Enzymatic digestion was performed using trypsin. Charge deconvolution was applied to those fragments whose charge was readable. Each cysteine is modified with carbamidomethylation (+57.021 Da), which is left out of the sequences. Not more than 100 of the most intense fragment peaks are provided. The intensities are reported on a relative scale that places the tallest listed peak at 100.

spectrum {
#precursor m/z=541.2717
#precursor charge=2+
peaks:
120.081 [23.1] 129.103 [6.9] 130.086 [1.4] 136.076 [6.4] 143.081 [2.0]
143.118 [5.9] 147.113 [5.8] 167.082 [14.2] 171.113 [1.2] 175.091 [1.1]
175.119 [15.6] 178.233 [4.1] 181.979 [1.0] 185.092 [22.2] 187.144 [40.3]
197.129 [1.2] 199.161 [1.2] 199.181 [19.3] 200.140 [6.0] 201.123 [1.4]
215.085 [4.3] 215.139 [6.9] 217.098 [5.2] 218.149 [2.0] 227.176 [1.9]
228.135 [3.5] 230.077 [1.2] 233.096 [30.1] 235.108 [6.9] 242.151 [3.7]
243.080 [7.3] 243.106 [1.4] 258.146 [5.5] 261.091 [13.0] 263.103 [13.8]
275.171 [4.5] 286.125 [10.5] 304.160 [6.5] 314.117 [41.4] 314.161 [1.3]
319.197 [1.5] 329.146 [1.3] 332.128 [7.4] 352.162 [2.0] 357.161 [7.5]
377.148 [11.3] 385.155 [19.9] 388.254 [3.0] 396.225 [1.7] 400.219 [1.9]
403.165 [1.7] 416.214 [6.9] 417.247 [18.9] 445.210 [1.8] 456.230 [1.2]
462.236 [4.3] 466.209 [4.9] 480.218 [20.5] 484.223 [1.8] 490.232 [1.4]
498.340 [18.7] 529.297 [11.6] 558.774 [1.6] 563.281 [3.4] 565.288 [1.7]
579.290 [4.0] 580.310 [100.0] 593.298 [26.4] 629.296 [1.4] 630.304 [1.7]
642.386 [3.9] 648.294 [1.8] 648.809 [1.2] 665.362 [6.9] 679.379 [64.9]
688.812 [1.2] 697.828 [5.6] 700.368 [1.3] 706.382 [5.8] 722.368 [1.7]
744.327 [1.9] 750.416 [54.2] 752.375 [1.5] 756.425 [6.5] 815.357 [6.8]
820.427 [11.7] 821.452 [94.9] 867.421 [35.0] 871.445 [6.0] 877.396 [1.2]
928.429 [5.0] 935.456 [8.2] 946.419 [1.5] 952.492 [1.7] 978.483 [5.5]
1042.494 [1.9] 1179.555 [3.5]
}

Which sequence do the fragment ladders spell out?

The precursor, m/z 541.2717 with charge state 2+, has neutral mass 1080.529 Da.

From a start of water plus a proton (19.018), the y ions read from the C-terminal end:
y1 175.119: +156.101 = R
y2 304.160: +129.041 = E
y3 417.247: +113.087 = L/I
y4 580.310: +163.063 = Y
y5 679.379: +99.069 = V
y6 750.416: +71.037 = A
y7 821.452: +71.036 = A
y8 952.492: +131.040 = M
How far from the last y ion to MH+? 129.04 = E

b ladder from the N-terminus, baseline proton = 1.007:
b2 261.091: +260.084 = a gap that fits E + M (order open)
b3 332.128: +71.037 = A
b4 403.165: +71.037 = A

EMAAVYLER is the matched peptide, and its calculated mass is 1080.527 Da. The ladders do not distinguish L from I.

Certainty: 99%
Fragment annotation: y4 at 580.310, y7 at 821.452, y5 at 679.379, y6 at 750.416, b3-H2O at 314.117, a2 at 233.096, b4-H2O at 385.155, y3 at 417.247, y1 at 175.119, b2 at 261.091, b3 at 332.128, b2-H2O at 243.080, y2 at 304.160, immonium Y at 136.076, internal AV-CO at 143.118, internal AAV at 242.151, y4-NH3 at 563.281, internal AA at 143.081, y3-NH3 at 400.219, b5-H2O at 484.223, b4 at 403.165, y8 at 952.492, internal AV at 171.113